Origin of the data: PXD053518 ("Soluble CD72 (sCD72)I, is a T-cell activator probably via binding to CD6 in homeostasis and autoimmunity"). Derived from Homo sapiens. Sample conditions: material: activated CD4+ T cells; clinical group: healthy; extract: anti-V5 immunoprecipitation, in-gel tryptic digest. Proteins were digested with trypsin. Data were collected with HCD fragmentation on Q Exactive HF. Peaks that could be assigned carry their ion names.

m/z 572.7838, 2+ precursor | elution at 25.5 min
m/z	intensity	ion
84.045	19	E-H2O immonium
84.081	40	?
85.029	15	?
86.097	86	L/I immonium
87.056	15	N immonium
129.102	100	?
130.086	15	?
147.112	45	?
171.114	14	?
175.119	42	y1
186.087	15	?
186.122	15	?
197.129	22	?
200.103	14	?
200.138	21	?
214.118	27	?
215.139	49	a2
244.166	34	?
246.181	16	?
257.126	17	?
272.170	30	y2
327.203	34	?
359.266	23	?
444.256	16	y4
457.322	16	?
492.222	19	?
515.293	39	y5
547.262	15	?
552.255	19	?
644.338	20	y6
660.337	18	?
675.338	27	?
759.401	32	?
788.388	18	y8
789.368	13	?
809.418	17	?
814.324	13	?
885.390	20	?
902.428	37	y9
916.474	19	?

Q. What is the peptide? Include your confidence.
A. ELNGSEAATPR (firm)

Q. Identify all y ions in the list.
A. y1, y2, y4, y5, y6, y8 and y9.

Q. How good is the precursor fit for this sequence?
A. From the calculated m/z, 572.7833, an error of +0.9 ppm follows.